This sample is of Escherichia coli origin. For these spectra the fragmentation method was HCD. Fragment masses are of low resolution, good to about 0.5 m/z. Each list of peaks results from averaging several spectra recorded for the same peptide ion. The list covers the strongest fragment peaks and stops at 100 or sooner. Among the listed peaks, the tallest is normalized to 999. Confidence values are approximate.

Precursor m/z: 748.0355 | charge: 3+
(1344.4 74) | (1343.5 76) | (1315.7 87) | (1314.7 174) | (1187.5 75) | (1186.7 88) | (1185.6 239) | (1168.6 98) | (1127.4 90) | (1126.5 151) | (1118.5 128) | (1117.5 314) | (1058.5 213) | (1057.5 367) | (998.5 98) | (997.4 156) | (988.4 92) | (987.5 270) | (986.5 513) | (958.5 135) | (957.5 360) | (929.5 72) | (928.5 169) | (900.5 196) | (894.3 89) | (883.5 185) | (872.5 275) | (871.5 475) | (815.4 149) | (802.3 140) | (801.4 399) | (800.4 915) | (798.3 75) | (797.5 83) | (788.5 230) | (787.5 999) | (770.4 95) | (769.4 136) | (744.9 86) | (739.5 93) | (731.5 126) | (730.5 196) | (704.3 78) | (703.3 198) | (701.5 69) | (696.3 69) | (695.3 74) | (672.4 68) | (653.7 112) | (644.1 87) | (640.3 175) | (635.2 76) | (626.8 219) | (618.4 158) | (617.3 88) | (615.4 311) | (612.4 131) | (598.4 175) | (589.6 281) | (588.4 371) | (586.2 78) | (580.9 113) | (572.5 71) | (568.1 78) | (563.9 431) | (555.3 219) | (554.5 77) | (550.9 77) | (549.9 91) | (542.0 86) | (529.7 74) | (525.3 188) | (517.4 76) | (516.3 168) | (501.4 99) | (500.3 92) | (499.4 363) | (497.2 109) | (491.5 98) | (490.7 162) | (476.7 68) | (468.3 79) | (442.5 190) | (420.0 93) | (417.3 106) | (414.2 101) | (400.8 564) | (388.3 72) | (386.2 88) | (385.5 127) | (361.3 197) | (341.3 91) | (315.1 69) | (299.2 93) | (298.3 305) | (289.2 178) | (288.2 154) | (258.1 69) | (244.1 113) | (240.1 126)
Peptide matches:
- VVVMSQGNIEQADAPDQVWR, favoured
- VVVMSQGNIEQADAPN(deam)QVWR, outside chance
Identified fragments, assuming the first: y2 = 361.3; y4 = 588.4; y5 = 703.3; y6 = 800.4; y6²⁺ = 400.8; y7 = 871.5; y8 = 986.5; y9 = 1057.5; y11 = 1314.7; b3 = 298.3; b5 = 516.3; b7 = 701.5; b8 = 815.4; b9 = 928.5; a8 = 787.5; a9 = 900.5; y10-NH3 or b11-NH3 = 1168.6; y10 or b11 = 1185.6; b5 isotope = 517.4; y5 isotope = 704.3; y6 isotope = 801.4; y7 isotope = 872.5; b9 isotope = 929.5; y8 isotope = 987.5; y9 isotope = 1058.5; y11 isotope = 1315.7